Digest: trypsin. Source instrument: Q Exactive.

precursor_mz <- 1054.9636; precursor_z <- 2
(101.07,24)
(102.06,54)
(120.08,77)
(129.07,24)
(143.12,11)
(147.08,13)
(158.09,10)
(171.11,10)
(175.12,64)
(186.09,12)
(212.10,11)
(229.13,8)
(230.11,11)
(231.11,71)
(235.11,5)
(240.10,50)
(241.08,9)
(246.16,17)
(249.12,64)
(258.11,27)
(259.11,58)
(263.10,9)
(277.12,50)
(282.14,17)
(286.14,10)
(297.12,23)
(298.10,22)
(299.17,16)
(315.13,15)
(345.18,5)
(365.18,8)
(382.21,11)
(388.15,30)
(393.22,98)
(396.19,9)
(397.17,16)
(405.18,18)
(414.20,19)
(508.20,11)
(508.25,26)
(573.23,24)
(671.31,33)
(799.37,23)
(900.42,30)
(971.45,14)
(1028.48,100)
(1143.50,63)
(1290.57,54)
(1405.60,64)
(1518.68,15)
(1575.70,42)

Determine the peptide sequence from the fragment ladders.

Precursor (2+) at m/z 1054.9636: neutral mass 2107.913 Da.

Stepping through the y ions from the C-terminus, beginning from water plus a proton (19.018):
y1 175.12: +156.10 = R
y2 246.16: +71.04 = A
y3 393.22: +147.06 = F
y4 508.25: +115.03 = D
y5 671.31: +163.06 = Y
y6 799.37: +128.06 = Q
y7 900.42: +101.05 = T
y8 971.45: +71.03 = A
y9 1028.48: +57.03 = G
y10 1143.50: +115.02 = D
y11 1290.57: +147.07 = F
y12 1405.60: +115.03 = D
y13 1518.68: +113.08 = L/I
y14 1575.70: +57.02 = G
Intact peptide (MH+) less the final y ion: 533.22 = an unresolved gap

Putting the steps together: {533.22}GLDFDGATQYDFAR. This is not a full sequence. Each L may be isoleucine.

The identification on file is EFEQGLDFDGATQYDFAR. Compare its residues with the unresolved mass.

533.22: EFEQ, 533.212 by calculation
The peptide's calculated mass is 2107.912 Da.

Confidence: 99%
Explained peaks: 101.07 is imm(Q); 102.06 is a1; 120.08 is imm(F); 129.07 is internal GA; 143.12 is internal GL-CO; 158.09 is y1-NH3; 171.11 is internal GL; 175.12 is y1; 186.09 is internal QG; 212.10 is internal TQ-H2O; 229.13 is y2-NH3; 230.11 is internal TQ; 235.11 is internal DF-CO; 240.10 is internal EQ-H2O; 246.16 is y2; 249.12 is a2; 258.11 is internal EQ; 259.11 is b2-H2O; 263.10 is internal DF; 277.12 is b2; 286.14 is internal GLD; 297.12 is internal EQG-H2O; 299.17 is internal QGL; 315.13 is internal EQG; 388.15 is b3-H2O; 393.22 is y3; 405.18 is internal FEQ; 414.20 is internal QGLD; 508.20 is internal TQYD; 508.25 is y4; 573.23 is b5-H2O; 671.31 is y5; 799.37 is y6; 900.42 is y7; 971.45 is y8; 1028.48 is y9; 1143.50 is y10; 1290.57 is y11; 1405.60 is y12; 1518.68 is y13; 1575.70 is y14